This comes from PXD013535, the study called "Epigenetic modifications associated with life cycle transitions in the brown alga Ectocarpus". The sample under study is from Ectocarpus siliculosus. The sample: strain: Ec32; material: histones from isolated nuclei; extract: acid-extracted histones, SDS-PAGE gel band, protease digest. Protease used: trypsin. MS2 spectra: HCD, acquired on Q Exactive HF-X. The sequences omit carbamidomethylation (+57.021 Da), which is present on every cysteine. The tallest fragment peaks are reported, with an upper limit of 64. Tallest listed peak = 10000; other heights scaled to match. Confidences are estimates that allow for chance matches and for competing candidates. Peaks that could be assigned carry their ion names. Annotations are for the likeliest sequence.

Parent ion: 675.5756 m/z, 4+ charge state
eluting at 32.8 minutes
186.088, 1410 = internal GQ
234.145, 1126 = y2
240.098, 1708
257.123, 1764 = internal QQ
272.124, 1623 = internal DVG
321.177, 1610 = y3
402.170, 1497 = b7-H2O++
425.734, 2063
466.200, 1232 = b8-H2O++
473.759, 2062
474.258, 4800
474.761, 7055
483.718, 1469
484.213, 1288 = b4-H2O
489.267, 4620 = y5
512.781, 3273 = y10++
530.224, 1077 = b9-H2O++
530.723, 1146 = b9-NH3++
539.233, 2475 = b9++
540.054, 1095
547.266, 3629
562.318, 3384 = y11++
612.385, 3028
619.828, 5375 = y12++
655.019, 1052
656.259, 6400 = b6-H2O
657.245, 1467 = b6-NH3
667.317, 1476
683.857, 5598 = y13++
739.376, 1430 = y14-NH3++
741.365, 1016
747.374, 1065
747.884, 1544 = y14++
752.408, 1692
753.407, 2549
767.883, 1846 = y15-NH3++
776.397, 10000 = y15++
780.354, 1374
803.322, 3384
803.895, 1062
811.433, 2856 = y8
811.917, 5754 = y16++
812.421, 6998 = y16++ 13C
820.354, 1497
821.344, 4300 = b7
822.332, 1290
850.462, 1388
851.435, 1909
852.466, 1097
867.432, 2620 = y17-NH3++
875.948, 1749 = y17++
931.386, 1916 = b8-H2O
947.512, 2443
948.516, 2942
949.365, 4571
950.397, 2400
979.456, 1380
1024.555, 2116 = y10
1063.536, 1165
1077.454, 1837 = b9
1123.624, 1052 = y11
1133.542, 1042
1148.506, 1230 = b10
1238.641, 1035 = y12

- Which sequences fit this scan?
  ESERGDFQQAGQQDVGRPPQPASSK
Reliability: near certain, 99%

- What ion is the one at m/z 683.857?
  m/z 683.857 is identified as y13++, representing the last 13 residues (QDVGRPPQPASSK), charge 2+.

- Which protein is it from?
  Polymer-forming cytoskeletal protein (Esi_0172_0013, D7FMX5), residues 8 to 32.